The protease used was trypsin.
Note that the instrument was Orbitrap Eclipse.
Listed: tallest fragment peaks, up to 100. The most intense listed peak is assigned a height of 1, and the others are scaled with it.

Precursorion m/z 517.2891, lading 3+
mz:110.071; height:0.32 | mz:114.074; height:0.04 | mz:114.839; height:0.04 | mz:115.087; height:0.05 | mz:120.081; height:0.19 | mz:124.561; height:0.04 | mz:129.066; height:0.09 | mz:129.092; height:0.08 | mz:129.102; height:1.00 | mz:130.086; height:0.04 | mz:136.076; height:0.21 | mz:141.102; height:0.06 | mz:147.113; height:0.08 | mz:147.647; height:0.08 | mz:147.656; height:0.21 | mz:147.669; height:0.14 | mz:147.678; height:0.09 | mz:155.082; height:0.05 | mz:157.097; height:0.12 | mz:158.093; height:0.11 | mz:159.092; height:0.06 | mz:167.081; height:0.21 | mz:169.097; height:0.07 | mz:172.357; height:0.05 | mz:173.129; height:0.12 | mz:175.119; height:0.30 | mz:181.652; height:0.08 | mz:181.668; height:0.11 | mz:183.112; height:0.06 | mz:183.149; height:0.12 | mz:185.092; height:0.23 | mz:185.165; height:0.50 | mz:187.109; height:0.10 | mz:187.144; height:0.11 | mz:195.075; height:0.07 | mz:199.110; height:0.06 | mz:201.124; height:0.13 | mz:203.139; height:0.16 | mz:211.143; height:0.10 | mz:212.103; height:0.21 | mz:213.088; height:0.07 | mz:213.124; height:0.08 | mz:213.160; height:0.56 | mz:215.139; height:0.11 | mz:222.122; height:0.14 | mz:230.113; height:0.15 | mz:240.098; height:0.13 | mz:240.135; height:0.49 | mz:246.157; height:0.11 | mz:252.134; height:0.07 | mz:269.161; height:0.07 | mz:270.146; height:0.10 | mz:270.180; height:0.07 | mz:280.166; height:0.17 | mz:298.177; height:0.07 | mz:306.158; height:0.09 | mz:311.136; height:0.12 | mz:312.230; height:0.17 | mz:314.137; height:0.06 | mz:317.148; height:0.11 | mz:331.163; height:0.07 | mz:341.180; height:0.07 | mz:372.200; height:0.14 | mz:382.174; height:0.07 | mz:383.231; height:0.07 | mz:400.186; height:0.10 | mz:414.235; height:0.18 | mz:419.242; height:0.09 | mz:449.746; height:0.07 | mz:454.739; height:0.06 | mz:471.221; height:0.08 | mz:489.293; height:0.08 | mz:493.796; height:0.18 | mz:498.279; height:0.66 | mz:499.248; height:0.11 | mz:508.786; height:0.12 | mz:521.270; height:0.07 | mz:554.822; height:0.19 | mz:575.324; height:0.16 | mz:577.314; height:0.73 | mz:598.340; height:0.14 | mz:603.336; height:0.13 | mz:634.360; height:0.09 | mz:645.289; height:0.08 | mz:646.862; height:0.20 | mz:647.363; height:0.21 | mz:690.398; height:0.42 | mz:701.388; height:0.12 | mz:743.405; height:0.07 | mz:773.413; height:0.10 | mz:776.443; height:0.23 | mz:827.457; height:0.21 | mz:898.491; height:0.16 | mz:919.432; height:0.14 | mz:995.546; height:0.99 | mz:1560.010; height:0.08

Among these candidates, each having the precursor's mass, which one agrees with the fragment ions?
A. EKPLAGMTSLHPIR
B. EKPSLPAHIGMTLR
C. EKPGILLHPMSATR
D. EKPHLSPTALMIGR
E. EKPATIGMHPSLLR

Choose B, EKPSLPAHIGMTLR. Matched b and y ion counts: 3 for A, 12 for B, 3 for C, 3 for D and 3 for E.

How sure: 99%
Fragment assignments: 175.119 -> y(1) | 577.314 -> y(5) | 690.398 -> y(6) | 827.457 -> y(7) | 414.235 -> y(7)++ | 898.491 -> y(8) | 449.746 -> y(8)++ | 995.546 -> y(9) | 498.279 -> y(9)++ | 554.822 -> y(10)++ | 598.340 -> y(11)++ | 646.862 -> y(12)++ | 158.093 -> y(1)-NH3 | 252.134 -> y(4)-NH3++ | 240.135 -> b(2)-H2O | 169.097 -> b(3)-H2O++ | 634.360 -> b(6)-H2O | 280.166 -> int PSL-H2O | 298.177 -> int PSL | 306.158 -> int PAH | 419.242 -> int LPAH | 110.071 -> immonium H | 647.363 -> y(12)++ isotope